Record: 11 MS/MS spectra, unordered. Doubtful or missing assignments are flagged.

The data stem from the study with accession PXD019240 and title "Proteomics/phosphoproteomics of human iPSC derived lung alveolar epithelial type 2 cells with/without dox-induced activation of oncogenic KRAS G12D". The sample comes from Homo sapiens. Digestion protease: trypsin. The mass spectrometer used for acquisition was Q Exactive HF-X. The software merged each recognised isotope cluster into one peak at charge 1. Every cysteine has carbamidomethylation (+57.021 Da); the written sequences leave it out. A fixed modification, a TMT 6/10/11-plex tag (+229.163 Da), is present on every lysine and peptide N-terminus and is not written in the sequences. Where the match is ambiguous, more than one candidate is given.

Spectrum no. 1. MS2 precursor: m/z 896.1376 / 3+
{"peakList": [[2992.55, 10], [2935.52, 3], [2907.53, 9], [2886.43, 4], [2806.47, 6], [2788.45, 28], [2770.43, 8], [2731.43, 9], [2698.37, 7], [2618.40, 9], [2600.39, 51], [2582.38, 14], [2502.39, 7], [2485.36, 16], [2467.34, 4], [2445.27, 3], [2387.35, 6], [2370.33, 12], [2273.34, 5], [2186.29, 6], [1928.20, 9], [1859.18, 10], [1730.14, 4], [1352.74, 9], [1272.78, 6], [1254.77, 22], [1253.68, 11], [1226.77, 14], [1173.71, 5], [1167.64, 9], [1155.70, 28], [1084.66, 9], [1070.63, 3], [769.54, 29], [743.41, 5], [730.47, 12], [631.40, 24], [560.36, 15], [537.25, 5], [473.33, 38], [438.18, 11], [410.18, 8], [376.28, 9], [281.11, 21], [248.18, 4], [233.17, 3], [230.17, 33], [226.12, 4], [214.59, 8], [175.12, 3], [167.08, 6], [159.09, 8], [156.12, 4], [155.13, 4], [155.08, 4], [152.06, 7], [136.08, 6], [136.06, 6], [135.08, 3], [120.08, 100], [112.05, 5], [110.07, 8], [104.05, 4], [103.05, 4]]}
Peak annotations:
  104.05 immonium M
  159.09 immonium W
  230.17 cleaved tag
  376.28 y1
  473.33 y2
  560.36 y3
  631.40 y4
  730.47 y5
  769.54 b3-H3PO4
  1070.63 y8
  1084.66 b6-H3PO4
  1155.70 b7-H3PO4
  1253.68 b7
  1254.77 b8-H3PO4
  1352.74 b8
Candidate: LKS(ph)PSMAVPS(ph)PGWVASPK
Match probability: 85%
Close rivals: LKSPS(ph)MAVPS(ph)PGWVASPK, 15%

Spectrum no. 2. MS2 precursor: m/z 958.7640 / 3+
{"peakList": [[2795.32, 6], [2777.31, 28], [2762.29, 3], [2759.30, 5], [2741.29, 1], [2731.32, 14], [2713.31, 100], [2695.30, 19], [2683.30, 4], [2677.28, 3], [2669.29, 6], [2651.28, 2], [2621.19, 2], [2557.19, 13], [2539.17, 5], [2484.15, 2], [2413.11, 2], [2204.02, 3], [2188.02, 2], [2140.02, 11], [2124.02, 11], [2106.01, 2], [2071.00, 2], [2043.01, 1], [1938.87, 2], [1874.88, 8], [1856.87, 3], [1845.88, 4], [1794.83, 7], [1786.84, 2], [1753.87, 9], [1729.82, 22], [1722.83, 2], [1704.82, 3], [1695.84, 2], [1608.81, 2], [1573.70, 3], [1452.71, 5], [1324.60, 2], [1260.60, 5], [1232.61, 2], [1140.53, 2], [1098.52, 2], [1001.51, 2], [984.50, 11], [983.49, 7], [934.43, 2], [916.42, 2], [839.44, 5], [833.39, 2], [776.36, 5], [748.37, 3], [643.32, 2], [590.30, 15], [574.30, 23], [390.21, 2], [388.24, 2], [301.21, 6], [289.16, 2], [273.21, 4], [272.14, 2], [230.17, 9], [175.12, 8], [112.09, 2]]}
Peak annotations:
  112.09 immonium R-NH3
  175.12 y1
  230.17 cleaved tag
  272.14 y2-NH3
  273.21 a1
  289.16 y2
  301.21 b1
  388.24 b2
  390.21 y3
  574.30 y5
  590.30 b4
  643.32 y6-H3PO4
  748.37 a6
  776.36 b6
  833.39 b7
  839.44 y8-H3PO4
  916.42 b8-H2O
  934.43 b8
  983.49 y10-H3PO4
  1098.52 y11-H3PO4
  1260.60 b11-CH4SO
  1324.60 b11
  1452.71 y15-H3PO4
  1608.81 y16-H3PO4
  1695.84 y17-H3PO4
  1729.82 b16-CH4SO
  1786.84 b17-CH4SO
Candidate: ASSDGEGTM(ox)SRPASVDGSPVS(ph)PSTNR
Match probability: 95%

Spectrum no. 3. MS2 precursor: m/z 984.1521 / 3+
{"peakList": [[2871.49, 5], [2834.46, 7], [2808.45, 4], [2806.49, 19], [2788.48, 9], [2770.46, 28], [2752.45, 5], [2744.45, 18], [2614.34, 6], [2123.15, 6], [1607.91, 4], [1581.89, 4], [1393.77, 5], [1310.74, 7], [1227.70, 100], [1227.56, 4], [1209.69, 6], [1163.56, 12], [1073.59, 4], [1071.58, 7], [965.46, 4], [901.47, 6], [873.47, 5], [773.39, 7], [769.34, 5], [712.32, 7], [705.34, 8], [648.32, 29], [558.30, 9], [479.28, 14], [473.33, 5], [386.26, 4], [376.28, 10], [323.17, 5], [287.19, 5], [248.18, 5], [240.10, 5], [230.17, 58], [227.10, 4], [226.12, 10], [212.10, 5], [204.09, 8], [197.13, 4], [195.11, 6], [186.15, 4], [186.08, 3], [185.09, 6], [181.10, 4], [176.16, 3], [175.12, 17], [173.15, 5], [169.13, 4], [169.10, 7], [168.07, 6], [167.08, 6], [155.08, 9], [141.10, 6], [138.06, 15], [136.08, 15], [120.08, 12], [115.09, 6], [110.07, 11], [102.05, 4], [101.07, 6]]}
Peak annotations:
  120.08 immonium F
  136.08 immonium Y
  175.12 y1
  226.12 int. PAG
  230.17 cleaved tag
  287.19 b1
  558.30 y6
  648.32 b4-CH4SO
  705.34 b5-CH4SO
  712.32 b4
  769.34 b5
  773.39 y9
  901.47 b7-CH4SO
  965.46 b7
  1163.56 b9-CH4SO
  1209.69 y11-H2O
  1227.56 b9
  1227.70 y11
  1310.74 y12-H3PO4
Candidate: GM(ox)YDGPVFDLTTT(ph)PKGGTPAGSAR
Match probability: 85%

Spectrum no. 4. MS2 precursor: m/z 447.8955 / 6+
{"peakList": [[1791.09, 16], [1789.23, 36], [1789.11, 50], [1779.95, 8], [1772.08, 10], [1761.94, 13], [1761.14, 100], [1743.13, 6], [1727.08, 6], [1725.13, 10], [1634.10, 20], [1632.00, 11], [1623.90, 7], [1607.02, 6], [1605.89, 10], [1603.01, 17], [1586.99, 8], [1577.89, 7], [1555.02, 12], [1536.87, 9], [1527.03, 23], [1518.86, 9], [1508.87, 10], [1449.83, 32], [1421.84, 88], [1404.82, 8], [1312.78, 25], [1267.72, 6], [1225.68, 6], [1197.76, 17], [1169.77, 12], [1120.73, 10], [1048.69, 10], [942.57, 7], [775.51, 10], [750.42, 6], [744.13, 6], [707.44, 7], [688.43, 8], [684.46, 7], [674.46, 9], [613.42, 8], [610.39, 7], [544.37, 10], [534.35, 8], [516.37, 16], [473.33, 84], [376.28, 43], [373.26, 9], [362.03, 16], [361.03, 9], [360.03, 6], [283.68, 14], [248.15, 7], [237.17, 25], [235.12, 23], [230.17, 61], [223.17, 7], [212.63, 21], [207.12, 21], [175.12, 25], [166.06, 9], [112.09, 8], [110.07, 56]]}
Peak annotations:
  110.07 immonium H
  112.09 immonium R-NH3
  230.17 cleaved tag
  237.17 y2 2+
  376.28 y1
  473.33 y2
  610.39 y3
  674.46 b2
  707.44 y4
  775.51 b3
  942.57 b5-NH3
  1312.78 b8-H2O
  1449.83 b9-H2O
  1536.87 b10-H3PO4
  1623.90 b11-H3PO4
Candidate: SKTPSRQSHS(ph)SSS(ph)PHPK
Match probability: 20%
Close rivals: SKTPSRQS(ph)HSSSS(ph)PHPK, 15%; SKTPSRQSHSS(ph)SS(ph)PHPK, 10%; SKTPS(ph)RQSHSSSS(ph)PHPK, 10%

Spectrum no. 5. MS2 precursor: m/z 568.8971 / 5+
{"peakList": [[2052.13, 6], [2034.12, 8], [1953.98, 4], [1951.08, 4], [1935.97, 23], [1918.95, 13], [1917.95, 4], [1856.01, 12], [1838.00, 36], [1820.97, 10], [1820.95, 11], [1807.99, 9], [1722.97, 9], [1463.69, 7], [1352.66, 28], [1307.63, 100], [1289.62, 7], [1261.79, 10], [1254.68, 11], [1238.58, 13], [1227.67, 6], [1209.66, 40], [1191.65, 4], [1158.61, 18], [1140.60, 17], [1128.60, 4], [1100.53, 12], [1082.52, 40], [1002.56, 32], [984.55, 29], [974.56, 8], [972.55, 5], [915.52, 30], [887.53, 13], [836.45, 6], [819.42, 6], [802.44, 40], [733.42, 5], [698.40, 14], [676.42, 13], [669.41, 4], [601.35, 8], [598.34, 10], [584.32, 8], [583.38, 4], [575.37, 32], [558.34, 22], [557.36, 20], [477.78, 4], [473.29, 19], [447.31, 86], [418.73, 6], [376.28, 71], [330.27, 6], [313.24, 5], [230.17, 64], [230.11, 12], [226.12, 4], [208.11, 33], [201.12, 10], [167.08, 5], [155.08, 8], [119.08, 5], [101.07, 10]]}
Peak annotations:
  101.07 immonium Q
  230.17 cleaved tag
  376.28 y1
  447.31 y2
  557.36 y3-H2O
  558.34 y3-NH3
  575.37 y3
  583.38 int. PQK
  601.35 int. QKD
  676.42 y4
  698.40 int. PQKD
  733.42 b4
  802.44 b5-H3PO4
  915.52 b6-H3PO4
  1002.56 b7-H3PO4
  1082.52 b7-H2O
  1100.53 b7
  1261.79 y7
  1953.98 b13-H3PO4
Candidate: RYPSS(ph)ISSS(ph)PQKDLTQAK
Match probability: 70%
Close rivals: RYPSS(ph)ISS(ph)SPQKDLTQAK, 15%; RYPSSIS(ph)SS(ph)PQKDLTQAK, 5%

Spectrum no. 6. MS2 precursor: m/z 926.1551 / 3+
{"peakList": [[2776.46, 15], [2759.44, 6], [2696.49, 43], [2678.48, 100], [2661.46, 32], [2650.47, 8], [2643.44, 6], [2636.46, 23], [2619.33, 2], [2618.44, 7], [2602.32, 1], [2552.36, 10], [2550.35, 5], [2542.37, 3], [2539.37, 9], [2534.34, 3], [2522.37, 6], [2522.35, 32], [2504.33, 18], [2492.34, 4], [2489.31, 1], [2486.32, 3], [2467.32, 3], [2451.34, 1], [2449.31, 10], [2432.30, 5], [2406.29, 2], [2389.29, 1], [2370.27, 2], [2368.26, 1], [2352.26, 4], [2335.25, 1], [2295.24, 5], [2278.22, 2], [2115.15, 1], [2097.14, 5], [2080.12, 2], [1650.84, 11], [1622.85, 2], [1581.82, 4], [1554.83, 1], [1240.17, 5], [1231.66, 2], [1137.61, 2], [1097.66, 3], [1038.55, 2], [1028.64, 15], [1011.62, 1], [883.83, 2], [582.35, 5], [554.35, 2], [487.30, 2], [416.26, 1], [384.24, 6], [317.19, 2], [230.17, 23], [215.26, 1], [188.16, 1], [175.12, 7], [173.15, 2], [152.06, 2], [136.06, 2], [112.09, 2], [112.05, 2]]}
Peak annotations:
  112.09 immonium R-NH3
  175.12 y1
  230.17 cleaved tag
  317.19 y3
  384.24 b2
  416.26 y4
  487.30 y5
  554.35 a4
  582.35 b4
  1011.62 y8-NH3
  1028.64 y8
  1038.55 b9
  1097.66 y9-H3PO4
  1137.61 b10
  1581.82 b15
  1650.84 b16-H3PO4
  2097.14 y20-H3PO4
  2295.24 y22-H3PO4
  2352.26 y23-H3PO4
  2776.46 prec
Candidate: PGPTPSGTNVGSSGRS(ph)PSKAVAAR
Match probability: 85%

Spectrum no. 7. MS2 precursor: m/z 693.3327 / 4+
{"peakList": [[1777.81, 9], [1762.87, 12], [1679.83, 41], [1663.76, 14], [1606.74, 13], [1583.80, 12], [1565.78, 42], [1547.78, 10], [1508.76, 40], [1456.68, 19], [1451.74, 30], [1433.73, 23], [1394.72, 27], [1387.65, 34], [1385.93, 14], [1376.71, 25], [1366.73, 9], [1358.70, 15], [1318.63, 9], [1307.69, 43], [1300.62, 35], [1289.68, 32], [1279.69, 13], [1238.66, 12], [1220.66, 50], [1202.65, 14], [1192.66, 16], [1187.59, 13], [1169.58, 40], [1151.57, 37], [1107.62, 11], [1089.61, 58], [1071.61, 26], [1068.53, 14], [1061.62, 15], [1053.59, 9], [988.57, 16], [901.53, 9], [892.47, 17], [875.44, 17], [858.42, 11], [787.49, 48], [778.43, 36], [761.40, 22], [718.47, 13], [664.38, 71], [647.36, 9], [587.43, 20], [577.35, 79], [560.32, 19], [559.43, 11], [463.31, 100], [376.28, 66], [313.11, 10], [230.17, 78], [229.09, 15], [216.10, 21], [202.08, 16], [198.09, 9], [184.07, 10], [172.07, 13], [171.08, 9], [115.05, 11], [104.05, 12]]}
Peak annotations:
  104.05 immonium M
  115.05 int. GG
  172.07 int. GN
  184.07 int. NS-H2O
  198.09 int. NT-H2O
  202.08 int. NS
  216.10 int. NT
  229.09 int. NN
  230.17 cleaved tag
  376.28 y1
  463.31 y2
  559.43 a1
  560.32 y3-NH3
  577.35 y3
  587.43 b1
  647.36 y4-NH3
  664.38 y4
  718.47 b2
  761.40 y5-NH3
  778.43 y5
  787.49 b3-H3PO4
  875.44 y6-NH3
  892.47 y6
  901.53 b5-H3PO4
  988.57 b6-H3PO4
  1068.53 b6-H2O
  1089.61 b7-H3PO4
  1169.58 b7-H2O
  1187.59 b7
  1220.66 b8-H3PO4
  1300.62 b8-H2O
  1307.69 b9-H3PO4
  1318.63 b8
  1387.65 b9-H2O
  1394.72 b10-H3PO4
  1451.74 b11-H3PO4
  1508.76 b12-H3PO4
  1565.78 b13-H3PO4
  1606.74 b12
  1663.76 b13
  1679.83 b14-H3PO4
  1777.81 b14
Candidate: KMS(ph)GGSTMSSGGGNTNNSNSK
Match probability: 90%
Close rivals: KMSGGS(ph)TMSSGGGNTNNSNSK, 5%

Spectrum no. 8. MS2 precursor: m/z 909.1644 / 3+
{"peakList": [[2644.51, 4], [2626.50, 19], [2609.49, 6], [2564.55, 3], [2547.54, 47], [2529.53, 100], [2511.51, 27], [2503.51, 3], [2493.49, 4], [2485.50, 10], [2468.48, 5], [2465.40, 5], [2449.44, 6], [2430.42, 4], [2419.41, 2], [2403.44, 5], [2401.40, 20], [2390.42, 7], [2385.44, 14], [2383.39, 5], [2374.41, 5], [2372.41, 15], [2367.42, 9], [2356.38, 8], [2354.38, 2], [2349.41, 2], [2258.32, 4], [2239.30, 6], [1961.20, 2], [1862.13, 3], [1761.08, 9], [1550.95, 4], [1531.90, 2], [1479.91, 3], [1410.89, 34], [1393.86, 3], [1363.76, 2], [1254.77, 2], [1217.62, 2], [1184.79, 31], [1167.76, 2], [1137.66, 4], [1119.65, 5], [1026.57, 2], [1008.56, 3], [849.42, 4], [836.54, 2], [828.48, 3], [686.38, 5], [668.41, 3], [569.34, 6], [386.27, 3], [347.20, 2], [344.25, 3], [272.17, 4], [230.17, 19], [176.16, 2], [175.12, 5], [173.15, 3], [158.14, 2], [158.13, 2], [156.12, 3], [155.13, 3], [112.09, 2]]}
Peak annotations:
  112.09 immonium R-NH3
  175.12 y1
  230.17 cleaved tag
  272.17 y2
  386.27 b1
  569.34 b3-H3PO4
  668.41 b4-H3PO4
  849.42 b5-H2O
  1167.76 y6-NH3
  1184.79 y6
  1217.62 b9-H3PO4
  1393.86 y8-NH3
  1410.89 y8
  1479.91 y9-H3PO4
  1550.95 y10-H3PO4
  1761.08 y12-H3PO4
  1862.13 y13-H3PO4
  1961.20 y14-H3PO4
Candidate: RNS(ph)VTPLAS(ph)PEPTKKPR
Match probability: 98%

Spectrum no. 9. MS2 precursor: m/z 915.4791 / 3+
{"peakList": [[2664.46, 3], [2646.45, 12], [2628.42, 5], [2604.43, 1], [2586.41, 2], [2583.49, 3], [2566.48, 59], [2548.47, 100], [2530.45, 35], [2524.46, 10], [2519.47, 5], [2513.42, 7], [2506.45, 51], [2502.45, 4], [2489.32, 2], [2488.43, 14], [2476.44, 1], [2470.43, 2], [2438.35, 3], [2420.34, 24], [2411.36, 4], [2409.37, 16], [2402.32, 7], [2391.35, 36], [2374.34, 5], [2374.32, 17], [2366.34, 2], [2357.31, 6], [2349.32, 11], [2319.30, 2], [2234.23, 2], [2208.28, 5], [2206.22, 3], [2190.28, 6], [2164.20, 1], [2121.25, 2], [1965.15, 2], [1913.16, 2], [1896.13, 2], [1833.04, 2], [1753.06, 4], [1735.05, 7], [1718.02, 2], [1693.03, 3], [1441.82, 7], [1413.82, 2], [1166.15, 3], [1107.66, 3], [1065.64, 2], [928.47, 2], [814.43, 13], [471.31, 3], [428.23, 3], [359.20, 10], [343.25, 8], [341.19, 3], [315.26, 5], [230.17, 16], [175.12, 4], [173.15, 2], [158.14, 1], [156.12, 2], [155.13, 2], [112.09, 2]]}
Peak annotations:
  112.09 immonium R-NH3
  175.12 y1
  230.17 cleaved tag
  315.26 a1
  341.19 y3-H2O
  343.25 b1
  359.20 y3
  428.23 y4-H3PO4
  471.31 b2
  814.43 b5
  928.47 b6
  1413.82 a9
  1441.82 b9
  1833.04 y12-H3PO4
  1896.13 b11
  1965.15 b12-H3PO4
  2121.25 b13-H3PO4
Candidate: IQNNDNVGKPKS(ph)RS(ph)PSR
Match probability: 90%

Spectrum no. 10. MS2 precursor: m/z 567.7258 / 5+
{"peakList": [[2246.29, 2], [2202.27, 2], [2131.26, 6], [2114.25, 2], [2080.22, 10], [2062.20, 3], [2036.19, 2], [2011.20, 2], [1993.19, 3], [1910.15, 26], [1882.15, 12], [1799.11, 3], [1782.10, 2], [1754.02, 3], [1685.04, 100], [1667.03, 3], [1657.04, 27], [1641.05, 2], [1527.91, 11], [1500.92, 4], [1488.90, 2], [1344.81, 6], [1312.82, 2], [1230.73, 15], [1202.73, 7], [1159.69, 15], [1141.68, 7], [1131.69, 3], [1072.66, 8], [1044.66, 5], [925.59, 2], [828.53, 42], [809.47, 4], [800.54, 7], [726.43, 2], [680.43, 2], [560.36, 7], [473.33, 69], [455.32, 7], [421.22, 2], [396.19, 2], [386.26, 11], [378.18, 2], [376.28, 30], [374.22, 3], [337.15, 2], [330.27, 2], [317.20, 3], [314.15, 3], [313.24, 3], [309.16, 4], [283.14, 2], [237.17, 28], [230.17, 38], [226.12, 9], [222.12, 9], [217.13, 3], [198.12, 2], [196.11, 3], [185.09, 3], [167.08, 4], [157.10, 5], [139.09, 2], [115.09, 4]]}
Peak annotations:
  157.10 int. PS-CO
  167.08 int. PS-H2O
  185.09 int. PS
  198.12 int. PQ-CO
  226.12 int. PQ
  230.17 cleaved tag
  237.17 y2 2+
  317.20 b1
  374.22 b2
  376.28 y1
  455.32 y2-H2O
  473.33 y2
  560.36 y3
  680.43 int. PKPQ
  726.43 y5-H3PO4
  800.54 a4
  828.53 b4
  925.59 b5
  1044.66 a6
  1072.66 b6
  1131.69 a7
  1141.68 b7-H2O
  1159.69 b7
  1202.73 a8
  1230.73 b8
  1657.04 a10
  1667.03 b10-H2O
  1685.04 b10
  1782.10 b11
  1882.15 a12
  1910.15 b12
  1993.19 b13-H2O
  2011.20 b13
  2080.22 b14-H3PO4
Candidate: SGPKPFSAPKPQTS(ph)PSPK
Match probability: 95%

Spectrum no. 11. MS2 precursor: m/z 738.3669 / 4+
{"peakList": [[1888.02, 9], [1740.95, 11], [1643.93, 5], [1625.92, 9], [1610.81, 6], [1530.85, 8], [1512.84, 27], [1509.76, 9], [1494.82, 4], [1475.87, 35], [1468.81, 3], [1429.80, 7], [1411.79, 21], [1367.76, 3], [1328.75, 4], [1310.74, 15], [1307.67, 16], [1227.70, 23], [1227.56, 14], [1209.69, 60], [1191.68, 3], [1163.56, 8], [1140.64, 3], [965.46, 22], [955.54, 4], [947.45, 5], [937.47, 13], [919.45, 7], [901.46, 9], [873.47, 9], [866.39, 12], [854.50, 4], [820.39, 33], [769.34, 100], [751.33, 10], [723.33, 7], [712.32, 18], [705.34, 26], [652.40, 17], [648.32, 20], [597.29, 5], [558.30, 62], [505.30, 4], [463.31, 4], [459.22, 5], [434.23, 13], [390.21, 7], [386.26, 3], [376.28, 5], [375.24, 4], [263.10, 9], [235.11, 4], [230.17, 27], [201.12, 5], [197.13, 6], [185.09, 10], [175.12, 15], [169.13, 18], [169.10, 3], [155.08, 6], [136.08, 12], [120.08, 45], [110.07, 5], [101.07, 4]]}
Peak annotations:
  120.08 immonium F
  136.08 immonium Y
  155.08 int. GP
  169.10 int. PA
  169.13 int. PV-CO
  175.12 y1
  197.13 int. PV
  230.17 cleaved tag
  235.11 int. FD-CO
  263.10 int. FD
  390.21 y4
  434.23 b2
  459.22 int. PVFD
  558.30 y6
  597.29 b3
  648.32 b4-CH4SO
  705.34 b5-CH4SO
  712.32 b4
  751.33 b5-H2O
  769.34 b5
  866.39 b6
  901.46 b7-CH4SO
  937.47 a7
  947.45 b7-H2O
  965.46 b7
  1163.56 b9-CH4SO
  1209.69 y11-H3PO4
  1227.56 b9
  1307.67 y11
  1310.74 y12-H3PO4
  1411.79 y13-H3PO4
  1509.76 y13
  1512.84 y14-H3PO4
  1610.81 y14
  1625.92 y15-H3PO4
  1740.95 y16-H3PO4
  1888.02 y17-H3PO4
Candidate: GM(ox)YDGPVFDLTTTPKGGT(ph)PAGSAR
Match probability: 80%
Close rivals: GM(ox)YDGPVFDLTTT(ph)PKGGTPAGSAR, 10%